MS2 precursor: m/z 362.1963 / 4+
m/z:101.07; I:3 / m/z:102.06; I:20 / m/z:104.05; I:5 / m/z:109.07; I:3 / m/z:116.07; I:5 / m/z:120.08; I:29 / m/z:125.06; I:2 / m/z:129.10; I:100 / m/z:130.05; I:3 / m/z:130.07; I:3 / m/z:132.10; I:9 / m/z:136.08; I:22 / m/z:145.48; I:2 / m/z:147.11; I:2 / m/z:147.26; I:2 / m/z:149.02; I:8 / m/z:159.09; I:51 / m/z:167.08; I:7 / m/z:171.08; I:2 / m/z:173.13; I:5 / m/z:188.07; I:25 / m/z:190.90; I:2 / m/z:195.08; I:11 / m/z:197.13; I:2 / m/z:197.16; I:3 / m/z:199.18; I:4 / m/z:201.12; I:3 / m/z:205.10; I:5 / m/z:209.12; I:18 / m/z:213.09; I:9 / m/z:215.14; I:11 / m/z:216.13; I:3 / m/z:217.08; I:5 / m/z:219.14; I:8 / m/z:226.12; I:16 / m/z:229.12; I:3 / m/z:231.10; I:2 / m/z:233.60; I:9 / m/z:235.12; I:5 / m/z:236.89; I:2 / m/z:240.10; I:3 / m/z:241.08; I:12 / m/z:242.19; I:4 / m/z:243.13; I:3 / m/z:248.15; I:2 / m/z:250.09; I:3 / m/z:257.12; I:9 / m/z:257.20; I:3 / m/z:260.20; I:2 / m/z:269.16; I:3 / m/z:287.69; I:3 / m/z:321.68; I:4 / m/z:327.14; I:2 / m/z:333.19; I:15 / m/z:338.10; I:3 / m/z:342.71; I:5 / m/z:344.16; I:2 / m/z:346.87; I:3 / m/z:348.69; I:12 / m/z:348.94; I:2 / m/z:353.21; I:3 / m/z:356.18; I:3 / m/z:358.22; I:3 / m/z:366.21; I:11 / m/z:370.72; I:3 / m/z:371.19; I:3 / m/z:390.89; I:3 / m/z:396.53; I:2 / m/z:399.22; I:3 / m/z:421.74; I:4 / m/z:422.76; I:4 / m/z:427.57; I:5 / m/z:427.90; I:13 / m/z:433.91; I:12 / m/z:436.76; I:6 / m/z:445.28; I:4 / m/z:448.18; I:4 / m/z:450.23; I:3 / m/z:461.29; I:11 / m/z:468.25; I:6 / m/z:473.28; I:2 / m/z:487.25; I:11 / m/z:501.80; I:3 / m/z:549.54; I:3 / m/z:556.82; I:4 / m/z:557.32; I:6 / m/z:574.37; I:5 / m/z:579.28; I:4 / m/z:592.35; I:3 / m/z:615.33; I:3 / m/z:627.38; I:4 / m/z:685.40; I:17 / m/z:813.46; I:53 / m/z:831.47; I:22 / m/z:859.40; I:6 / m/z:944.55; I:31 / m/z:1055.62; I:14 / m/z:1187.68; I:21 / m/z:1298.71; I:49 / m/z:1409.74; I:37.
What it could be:
1. EEDKLEQIKKW 0.99
Formula: C65H104N16O21; Calculated mass: 1444.7562 Da; Explained intensity: 37%; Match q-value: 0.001; Source protein: Prolyl 4-hydroxylase subunit alpha-1 (P4HA1, P13674); Organism: Homo sapiens; Observed mass: 1444.756 Da; Residues whose order the peaks leave open: E6-Q7
Fragment matches:
| m/z | ion |
|---|---|
| 101.07 | imm(Q) |
| 102.06 | a1 |
| 159.09 | imm(W) |
| 205.10 | y1 |
| 231.10 | a2 |
| 241.08 | b2-18 |
| 287.69 | y4^2+ |
| 333.19 | y2 |
| 358.22 | y8^3+ |
| 371.19 | internal LEQ |
| 461.29 | y3 |
| 574.37 | y4 |
| 685.40 | y5-17 |
| 813.46 | y6-18 |
| 831.47 | y6 |
| 944.55 | y7 |
| 1055.62 | y8-17 |
| 1187.68 | y9 |
| 1298.71 | y10-18 |

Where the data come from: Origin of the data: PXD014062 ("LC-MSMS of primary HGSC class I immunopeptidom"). The origin of the sample is Homo sapiens. Tumor homogenized in CHAPS lysis buffer; MHC class I peptides immunoprecipitated with W6/32 antibody beads, dried; nano-LC C18 56-min gradient on Q Exactive HF, data-dependent top-20 MS/MS. The peptides were measured without protease digestion. MS instrument: Q Exactive HF.